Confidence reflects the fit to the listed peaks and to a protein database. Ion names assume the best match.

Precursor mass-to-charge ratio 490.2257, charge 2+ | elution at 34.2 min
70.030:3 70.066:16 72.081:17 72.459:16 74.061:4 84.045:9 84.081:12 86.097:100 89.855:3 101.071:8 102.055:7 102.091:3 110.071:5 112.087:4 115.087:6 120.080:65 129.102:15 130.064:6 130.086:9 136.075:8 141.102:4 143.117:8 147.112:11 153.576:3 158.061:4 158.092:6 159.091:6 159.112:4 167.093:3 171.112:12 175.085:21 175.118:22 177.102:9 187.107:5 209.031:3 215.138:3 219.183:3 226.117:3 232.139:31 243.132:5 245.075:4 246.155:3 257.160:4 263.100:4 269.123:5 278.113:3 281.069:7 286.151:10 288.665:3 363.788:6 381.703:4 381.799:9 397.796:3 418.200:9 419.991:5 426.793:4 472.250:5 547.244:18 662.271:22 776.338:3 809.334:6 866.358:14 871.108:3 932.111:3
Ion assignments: imm L/I at 86.097; imm F at 120.080; y2 at 232.139; y1 at 175.118; y6 at 662.271; y5 at 547.244; y8 at 866.358; b2 at 171.112; imm E-H2O at 84.045; y4 at 418.200; a2 at 143.117; imm E at 102.055; y7 at 809.334; y1-NH3 at 158.092; imm R-NH3 at 112.087; internal FD at 263.100; internal DE at 245.075
ID: LGFDEADGR 0.99
Elemental formula: C41H62N12O16 | Share of listed intensity explained: 53% | Neutral mass: 978.437 Da | Order taken from the database: A6-D7

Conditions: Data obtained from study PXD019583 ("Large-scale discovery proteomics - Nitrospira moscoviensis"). Derived from Nitrospira moscoviensis. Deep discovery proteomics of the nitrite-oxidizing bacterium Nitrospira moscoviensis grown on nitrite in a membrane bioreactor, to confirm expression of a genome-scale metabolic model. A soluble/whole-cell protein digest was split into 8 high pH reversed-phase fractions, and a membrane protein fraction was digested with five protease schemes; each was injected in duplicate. Conditions of this sample: run type: fraction series; strain: M-1; genome: NZ_CP011801.1; material: cells; medium: NOB mineral salts medium with nitrite; setting: membrane bioreactor, steady state; extract: soluble protein fraction, high pH reversed-phase fractionated; fraction: high pH fraction 2. enzyme=trypsin. The instrument in this experiment was Q Exactive.